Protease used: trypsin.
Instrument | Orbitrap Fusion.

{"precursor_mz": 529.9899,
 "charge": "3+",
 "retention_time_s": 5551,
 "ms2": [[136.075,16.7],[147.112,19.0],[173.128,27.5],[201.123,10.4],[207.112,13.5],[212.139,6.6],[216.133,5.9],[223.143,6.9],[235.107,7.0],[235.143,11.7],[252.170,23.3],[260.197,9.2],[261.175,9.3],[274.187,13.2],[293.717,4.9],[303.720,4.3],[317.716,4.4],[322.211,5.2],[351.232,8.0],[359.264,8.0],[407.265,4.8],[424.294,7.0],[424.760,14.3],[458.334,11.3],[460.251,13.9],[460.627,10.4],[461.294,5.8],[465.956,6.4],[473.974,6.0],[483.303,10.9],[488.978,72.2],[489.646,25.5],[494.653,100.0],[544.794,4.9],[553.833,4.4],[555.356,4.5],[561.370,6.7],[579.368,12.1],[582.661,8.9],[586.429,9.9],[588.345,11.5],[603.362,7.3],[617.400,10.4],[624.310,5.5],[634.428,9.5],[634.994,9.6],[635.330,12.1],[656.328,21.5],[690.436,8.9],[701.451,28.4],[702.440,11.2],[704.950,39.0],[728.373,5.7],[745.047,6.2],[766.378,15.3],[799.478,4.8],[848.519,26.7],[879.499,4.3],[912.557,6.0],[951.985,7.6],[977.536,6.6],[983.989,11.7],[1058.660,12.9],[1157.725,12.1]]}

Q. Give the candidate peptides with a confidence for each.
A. (+42.01)-M(+15.99)KLVPLFDKVVLK 98%

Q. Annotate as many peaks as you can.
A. 701.451 [y6], 848.519 [y7], 147.112 [y1], 424.760 [y7++], 207.112 [b3-H2O++], 1058.660 [y9], 579.368 [y10++], 1157.725 [y10], 458.334 [y4], 586.429 [y5], 260.197 [y2], 351.232 [y6++], 359.264 [y3], 293.717 [y5++]

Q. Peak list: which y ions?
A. y1, y2, y3, y4, y5, y6, y7, y9 and y10.

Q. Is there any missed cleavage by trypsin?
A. Missed sites: 2, after K2 and K9.

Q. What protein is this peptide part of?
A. Co-chaperonin GroES (groES, A0A3E2VQR0, Enterocloster citroniae), residues 1 to 13 (not unique: other genes encoding it, 2).

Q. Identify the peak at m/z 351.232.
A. m/z 351.232 is assigned as y6++, that is, the last 6 residues (DKVVLK), charge 2+.